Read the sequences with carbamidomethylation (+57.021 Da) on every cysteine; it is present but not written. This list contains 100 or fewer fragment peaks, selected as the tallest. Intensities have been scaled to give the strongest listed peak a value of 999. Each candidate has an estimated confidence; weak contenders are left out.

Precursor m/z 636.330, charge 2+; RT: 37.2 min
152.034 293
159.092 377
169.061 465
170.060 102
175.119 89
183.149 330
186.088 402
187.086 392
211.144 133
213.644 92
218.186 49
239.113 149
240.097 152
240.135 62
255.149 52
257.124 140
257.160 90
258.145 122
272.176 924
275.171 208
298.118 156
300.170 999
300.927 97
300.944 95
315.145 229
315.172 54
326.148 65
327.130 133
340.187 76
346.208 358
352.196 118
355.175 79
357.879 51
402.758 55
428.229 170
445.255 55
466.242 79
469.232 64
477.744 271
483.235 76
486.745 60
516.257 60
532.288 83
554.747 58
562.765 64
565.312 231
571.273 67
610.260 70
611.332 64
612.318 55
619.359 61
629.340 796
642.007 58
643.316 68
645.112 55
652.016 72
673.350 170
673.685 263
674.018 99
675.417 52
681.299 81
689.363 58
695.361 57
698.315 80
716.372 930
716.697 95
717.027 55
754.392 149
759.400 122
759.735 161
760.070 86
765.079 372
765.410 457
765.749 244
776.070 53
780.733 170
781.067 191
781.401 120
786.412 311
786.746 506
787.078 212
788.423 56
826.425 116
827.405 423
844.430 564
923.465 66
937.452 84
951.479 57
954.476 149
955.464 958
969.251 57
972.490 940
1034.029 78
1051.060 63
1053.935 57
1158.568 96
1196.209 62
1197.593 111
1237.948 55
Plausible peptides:
1. LWQQSPWAQK (near certain, 99%)
PTMs: none | Molecular formula: C60H86N16O15 | Monoisotopic mass: 1270.6459 Da | Backbone bonds with an ion: 8 of 9 | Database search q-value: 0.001
Ion assignments: 275.17 is y2 | 346.21 is y3 | 532.29 is y4 | 629.34 is y5 | 315.17 is y5(2+) | 716.37 is y6 | 844.43 is y7 | 972.49 is y8 | 486.75 is y8(2+) | 1158.57 is y9 | 300.17 is b2 | 428.23 is b3 | 643.32 is b5 | 257.16 is y2-18 | 258.15 is y2-17 | 612.32 is y5-17 | 826.43 is y7-18 | 827.41 is y7-17 | 954.48 is y8-18 | 955.46 is y8-17 | 477.74 is y8-18(2+) | 571.27 is y9-17(2+) | 272.18 is a2 | 257.12 is internal QQ | 315.15 is internal WQ | 355.18 is internal PWA | 483.24 is internal PWAQ | 159.09 is imm. W

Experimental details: Sample details: organism: Botrytis cinerea; strain: B05.10; material: mycelium; genotype: wild type; medium: YEPD; extract: anti-lactyllysine enriched tryptic peptides. The proteins were cleaved with trypsin. MS/MS on Q Exactive HF, fragmentation by HCD.